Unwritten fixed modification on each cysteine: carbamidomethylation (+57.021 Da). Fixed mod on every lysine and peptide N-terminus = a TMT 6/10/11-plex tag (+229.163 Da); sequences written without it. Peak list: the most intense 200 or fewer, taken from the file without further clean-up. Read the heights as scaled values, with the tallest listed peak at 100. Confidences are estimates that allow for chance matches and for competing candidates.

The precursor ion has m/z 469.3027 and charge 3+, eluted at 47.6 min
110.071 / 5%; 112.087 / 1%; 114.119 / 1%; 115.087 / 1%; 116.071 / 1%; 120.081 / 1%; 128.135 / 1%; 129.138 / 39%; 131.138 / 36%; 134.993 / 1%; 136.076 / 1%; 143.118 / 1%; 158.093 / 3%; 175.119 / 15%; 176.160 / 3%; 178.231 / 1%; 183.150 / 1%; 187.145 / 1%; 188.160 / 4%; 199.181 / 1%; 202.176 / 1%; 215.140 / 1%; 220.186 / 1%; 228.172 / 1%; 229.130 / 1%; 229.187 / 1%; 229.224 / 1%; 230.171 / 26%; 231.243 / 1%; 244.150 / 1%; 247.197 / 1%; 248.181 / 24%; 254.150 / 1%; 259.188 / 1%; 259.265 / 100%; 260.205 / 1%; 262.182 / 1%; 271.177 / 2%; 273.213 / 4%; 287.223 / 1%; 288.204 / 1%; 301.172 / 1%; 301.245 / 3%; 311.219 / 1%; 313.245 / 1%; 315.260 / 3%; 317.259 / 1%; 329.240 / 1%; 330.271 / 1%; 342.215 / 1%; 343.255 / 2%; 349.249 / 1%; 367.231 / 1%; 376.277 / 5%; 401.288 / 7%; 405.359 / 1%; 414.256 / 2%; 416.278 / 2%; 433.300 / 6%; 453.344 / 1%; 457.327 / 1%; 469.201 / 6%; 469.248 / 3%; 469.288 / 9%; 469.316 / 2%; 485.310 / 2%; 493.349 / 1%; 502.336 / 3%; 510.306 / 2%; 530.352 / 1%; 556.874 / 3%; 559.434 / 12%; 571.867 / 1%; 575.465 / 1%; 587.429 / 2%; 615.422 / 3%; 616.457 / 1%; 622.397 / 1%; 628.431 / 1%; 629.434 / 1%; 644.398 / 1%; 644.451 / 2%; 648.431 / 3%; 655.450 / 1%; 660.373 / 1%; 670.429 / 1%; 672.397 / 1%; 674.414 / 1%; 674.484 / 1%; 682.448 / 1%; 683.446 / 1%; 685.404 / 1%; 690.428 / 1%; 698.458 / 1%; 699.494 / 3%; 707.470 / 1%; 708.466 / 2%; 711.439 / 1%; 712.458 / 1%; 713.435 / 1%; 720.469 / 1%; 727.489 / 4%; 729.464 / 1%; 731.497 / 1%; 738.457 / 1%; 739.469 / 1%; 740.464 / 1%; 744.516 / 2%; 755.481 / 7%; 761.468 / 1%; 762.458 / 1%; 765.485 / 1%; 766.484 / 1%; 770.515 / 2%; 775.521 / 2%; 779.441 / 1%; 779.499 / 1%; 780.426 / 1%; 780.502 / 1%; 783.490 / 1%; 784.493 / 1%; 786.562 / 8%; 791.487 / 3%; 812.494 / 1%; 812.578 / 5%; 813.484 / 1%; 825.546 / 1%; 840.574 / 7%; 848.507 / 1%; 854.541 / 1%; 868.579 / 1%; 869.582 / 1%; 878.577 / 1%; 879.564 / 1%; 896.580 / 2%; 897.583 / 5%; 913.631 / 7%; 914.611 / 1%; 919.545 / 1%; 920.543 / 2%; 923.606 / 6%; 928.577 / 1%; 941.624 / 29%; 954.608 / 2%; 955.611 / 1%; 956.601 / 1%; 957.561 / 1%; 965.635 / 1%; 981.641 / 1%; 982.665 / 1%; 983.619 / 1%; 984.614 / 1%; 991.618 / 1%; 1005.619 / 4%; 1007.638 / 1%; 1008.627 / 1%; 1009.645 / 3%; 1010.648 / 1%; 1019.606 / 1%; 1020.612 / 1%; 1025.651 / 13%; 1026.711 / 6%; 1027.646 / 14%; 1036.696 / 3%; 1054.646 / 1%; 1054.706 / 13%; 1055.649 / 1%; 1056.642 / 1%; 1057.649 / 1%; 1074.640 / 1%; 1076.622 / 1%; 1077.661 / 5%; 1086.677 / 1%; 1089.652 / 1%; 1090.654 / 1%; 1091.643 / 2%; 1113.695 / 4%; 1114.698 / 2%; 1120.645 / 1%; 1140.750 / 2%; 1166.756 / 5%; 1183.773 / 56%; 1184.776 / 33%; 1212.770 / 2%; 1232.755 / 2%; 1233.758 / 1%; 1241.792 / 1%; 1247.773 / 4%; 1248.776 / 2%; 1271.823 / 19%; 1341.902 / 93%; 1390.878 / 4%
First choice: KGM(ox)LTLLR
Estimated probability: 90%
Chemical formula: C57[13C]8H118N14[15N]2O15S | Calculated monoisotopic mass: 1404.8892 Da | Intensity explained: 28% | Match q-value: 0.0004 | From protein: Uncharacterized protein YhbE (yhbE, P39132) | Protein positions: 167-174
Annotated peaks: 175.119 [y1], 288.204 [y2], 401.288 [y3], 502.336 [y4], 615.422 [y5], 762.458 [y6], 587.429 [b1], 644.451 [b2], 791.487 [b3], 1005.619 [b5], 158.093 [y1-NH3], 271.177 [y2-NH3], 485.310 [y4-NH3], 698.458 [y6-CH4SO], 755.481 [y7-CH4SO], 727.489 [b3-CH4SO], 840.574 [b4-CH4SO], 941.624 [b5-CH4SO], 1054.706 [b6-CH4SO], 559.434 [a1], 616.457 [a2], 112.087 [R-NH3 immonium], 230.171 [whole tag], 128.135 [reporter], 129.138 [reporter], 131.138 [reporter]

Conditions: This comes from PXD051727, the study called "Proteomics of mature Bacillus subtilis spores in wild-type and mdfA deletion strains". Species sampled: Bacillus subtilis PY79. Recorded for this sample: strain: PY79; material: mature spores; extract: high pH reversed-phase peptide fraction; fraction: 8. Peptides were generated by digestion with trypsin. The mass spectrometer used for acquisition was Orbitrap Fusion.